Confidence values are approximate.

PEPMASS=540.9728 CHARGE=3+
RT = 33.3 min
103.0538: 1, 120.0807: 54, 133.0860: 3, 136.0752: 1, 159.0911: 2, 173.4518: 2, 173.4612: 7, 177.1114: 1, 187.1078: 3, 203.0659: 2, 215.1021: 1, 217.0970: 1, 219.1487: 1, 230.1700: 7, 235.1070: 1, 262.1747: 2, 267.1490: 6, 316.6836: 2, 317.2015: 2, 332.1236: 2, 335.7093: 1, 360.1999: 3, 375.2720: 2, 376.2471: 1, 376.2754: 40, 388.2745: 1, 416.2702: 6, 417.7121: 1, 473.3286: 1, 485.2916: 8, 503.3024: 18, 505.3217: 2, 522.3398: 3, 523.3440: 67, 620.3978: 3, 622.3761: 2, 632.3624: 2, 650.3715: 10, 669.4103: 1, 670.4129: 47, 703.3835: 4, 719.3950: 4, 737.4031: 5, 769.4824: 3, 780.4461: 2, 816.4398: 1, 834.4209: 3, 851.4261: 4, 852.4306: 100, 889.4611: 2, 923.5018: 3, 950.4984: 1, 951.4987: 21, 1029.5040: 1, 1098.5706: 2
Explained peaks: 376.2754 y1 +K[TMT6plex]; 523.3440 y2 +F; 262.1747 y2(2+); 670.4129 y3 +F; 335.7093 y3(2+); 769.4824 y4 +V; 317.2015 b1 +[TMT6plex]-S; 416.2702 b2 +V; 503.3024 b3 +S; 650.3715 b4 +F; 737.4031 b5 +S; 852.4306 b6 +D; 951.4987 b7 +V; 1098.5706 b8 +F; 485.2916 b3-18; 632.3624 b4-18; 719.3950 b5-18; 834.4209 b6-18; 388.2745 a2; 622.3761 a4; 923.5018 a7; 187.1078 VS internal; 203.0659 SD internal; 215.1021 DV internal; 217.0970 SF-18 internal; 235.1070 SF internal; 120.0807 immonium F; 230.1700 cleaved tag
Ranking:
- [TMT6plex]-SVSFSDVFFK[TMT6plex], 0.99
Modifications: a TMT 6/10/11-plex tag on the N-terminus and a TMT 6/10/11-plex tag on K10; Chemical formula: C72[13C]8H119N13[15N]2O20; Monoisotopic mass: 1619.8965 Da; Precursor mass error: +0.0 ppm; Bond coverage: 9 of 9; Precursor neutral mass: 1619.897 Da; Residues the ladder does not order: none

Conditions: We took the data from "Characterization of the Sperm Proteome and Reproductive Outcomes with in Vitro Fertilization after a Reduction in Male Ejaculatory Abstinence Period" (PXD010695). Organism(s): Homo sapiens. Conditions of this sample: material: sperm from semen; clinical group: normal. The digesting enzyme was trypsin. The instrument in this experiment was Orbitrap Fusion; ions were fragmented by HCD.